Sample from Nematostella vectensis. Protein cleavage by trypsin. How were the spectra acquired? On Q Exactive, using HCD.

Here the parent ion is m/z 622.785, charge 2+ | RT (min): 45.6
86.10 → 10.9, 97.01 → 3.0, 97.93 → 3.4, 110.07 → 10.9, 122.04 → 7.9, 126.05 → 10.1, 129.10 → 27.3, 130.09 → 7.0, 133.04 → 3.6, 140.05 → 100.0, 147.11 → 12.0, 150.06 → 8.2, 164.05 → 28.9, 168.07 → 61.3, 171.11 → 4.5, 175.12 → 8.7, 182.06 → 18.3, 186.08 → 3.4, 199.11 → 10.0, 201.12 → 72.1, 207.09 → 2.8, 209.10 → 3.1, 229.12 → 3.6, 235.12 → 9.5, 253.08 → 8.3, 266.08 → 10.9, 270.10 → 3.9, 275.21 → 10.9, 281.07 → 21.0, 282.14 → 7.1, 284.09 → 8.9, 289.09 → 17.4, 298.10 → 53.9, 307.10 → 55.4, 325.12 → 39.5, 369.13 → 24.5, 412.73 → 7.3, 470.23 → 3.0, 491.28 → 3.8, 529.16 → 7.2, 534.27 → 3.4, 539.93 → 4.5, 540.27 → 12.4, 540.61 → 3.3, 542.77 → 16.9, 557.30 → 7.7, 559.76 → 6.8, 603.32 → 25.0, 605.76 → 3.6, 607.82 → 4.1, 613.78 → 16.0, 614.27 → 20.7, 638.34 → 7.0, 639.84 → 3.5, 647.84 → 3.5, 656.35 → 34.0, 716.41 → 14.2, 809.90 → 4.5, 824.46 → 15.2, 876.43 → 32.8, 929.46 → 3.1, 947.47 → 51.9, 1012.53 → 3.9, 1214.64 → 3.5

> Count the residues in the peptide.
A total of 11 residues.

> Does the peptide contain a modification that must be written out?
Yes, it is modified: carbamidomethylation on C1 and carbamidomethylation on C4.

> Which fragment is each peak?
175.12	y_1
603.32	y_6
716.41	y_7
876.43	y_8
947.47	y_9
542.77	y_10^2+
298.10	b_2
369.13	b_3
529.16	b_4
929.46	y_9-H2O
133.04	a_1
270.10	a_2
613.78	p-H2O^2+
614.27	p-NH3^2+
86.10	imm. L/I
110.07	imm. H

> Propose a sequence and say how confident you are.
C[+57.0215]HAC[+57.0215]IGGTNVR (high)

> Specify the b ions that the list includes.
b2, b3 and b4.

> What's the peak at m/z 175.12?
m/z 175.12 = y_1; the last residue (R), charge 1+.